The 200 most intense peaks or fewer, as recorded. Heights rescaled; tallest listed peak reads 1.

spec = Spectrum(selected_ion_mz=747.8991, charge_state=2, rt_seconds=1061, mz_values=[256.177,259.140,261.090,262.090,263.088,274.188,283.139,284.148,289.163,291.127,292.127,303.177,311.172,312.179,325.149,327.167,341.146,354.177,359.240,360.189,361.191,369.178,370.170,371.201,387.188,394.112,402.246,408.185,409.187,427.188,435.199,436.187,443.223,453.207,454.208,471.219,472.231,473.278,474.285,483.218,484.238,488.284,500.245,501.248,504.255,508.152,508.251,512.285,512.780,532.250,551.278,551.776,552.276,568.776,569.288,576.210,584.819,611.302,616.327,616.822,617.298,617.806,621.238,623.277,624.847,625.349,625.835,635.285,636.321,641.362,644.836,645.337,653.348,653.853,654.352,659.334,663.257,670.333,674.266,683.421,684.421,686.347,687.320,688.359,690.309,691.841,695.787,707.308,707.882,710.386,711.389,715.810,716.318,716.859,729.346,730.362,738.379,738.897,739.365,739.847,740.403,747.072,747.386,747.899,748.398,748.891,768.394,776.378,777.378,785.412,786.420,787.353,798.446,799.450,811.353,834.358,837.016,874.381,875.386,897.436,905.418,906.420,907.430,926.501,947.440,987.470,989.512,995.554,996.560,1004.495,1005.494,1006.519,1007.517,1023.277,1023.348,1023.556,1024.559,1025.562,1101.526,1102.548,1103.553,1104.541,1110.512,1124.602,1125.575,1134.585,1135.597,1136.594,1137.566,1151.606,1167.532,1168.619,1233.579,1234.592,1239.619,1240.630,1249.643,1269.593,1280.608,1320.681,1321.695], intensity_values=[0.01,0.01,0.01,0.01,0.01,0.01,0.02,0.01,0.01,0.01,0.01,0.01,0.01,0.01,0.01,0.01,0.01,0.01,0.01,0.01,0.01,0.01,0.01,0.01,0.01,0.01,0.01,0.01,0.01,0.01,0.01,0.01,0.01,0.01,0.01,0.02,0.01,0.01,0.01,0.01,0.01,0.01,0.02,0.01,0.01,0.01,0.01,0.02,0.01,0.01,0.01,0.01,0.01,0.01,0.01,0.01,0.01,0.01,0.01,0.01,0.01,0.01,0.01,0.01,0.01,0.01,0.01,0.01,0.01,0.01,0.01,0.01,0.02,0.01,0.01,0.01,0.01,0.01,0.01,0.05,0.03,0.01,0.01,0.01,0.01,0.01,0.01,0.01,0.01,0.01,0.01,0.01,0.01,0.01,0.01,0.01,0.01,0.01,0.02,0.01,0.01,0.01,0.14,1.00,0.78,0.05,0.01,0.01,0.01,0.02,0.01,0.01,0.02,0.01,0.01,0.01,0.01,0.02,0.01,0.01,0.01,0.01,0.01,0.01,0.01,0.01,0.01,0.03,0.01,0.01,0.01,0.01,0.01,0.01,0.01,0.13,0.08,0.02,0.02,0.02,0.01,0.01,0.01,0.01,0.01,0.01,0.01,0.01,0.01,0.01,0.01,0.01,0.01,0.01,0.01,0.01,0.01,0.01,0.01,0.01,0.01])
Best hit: VRDEPIPAEELAR
ID confidence: near certain
Modified residues: none
Chemical formula: C64H107N19O22
Monoisotopic mass: 1493.7838 Da
Intensity explained: 61%
Cleavages seen: 9 of 12
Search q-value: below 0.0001
Residues whose order the peaks leave open: V1-R2, P5-I6, A8-E9
Fragment assignments: 359.240 is y3 +LAR; 488.284 is y4 +E; 688.359 is y6 +AE; 785.412 is y7 +P; 995.554 is y9 +PI; 1124.602 is y10 +E; 1239.619 is y11 +D; 256.177 is b2 +VR; 371.201 is b3 +D; 500.245 is b4 +E; 710.386 is b6 +PI; 1007.517 is b9 +PAE; 1249.643 is b11 +EL; 1320.681 is b12 +A; 768.394 is y7-NH3; 354.177 is b3-NH3; 483.218 is b4-NH3; 989.512 is b9-H2O; 616.327 is b11-H2O++; 738.897 is precursor-H2O++; 747.899 is precursor++; 501.248 is b4 13C; 711.389 is b6 13C; 748.398 is precursor++ 13C; 786.420 is y7 13C; 996.560 is y9 13C; 1240.630 is y11 13C; 1321.695 is b12 13C

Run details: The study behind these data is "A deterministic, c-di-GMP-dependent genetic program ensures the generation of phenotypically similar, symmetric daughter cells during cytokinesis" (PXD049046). Sample species: Myxococcus xanthus. Experimental condition: material: cells; treatment: biotin 100 µM and cephalexin 35 µg/ml; time: 4 h; medium: 1% CTT liquid medium; extract: streptavidin enrichment of biotinylated proteins, on-bead tryptic digest. The digesting enzyme was trypsin. Note that the data were acquired on Orbitrap Exploris 480 with HCD fragmentation.